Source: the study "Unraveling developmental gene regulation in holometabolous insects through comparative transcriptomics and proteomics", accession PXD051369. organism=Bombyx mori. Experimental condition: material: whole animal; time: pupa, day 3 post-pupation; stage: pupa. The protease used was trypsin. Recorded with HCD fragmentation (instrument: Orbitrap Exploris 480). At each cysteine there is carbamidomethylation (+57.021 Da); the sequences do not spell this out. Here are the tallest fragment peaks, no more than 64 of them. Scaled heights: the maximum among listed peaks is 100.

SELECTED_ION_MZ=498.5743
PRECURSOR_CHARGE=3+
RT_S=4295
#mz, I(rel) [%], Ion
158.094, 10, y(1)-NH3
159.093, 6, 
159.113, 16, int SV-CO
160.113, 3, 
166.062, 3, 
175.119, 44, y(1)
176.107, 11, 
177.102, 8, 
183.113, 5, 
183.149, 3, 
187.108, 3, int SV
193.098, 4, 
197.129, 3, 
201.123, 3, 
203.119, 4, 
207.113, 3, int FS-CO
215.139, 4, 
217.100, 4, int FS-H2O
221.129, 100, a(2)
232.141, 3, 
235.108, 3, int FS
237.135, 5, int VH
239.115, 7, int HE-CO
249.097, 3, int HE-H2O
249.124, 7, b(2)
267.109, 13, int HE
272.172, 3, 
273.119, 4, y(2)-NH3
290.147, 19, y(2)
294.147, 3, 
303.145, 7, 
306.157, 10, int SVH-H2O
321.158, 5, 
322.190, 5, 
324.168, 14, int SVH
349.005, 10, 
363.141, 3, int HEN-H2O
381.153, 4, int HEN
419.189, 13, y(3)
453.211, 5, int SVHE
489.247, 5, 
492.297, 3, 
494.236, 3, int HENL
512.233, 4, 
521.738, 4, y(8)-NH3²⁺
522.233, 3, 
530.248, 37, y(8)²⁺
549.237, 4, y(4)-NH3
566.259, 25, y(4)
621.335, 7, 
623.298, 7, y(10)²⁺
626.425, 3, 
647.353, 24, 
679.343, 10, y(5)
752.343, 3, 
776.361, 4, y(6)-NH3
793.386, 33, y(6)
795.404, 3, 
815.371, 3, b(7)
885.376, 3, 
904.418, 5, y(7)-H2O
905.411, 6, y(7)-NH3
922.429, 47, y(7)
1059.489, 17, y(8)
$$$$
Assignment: TFSVHENLFEDR
Conf.: 99%
Molecular formula: C66H96N18O22 | Precursor mass error: +4.3 ppm | Share of listed intensity explained: 77% | Backbone bonds with an ion: 9 of 11 | Measured neutral mass: 1492.701 Da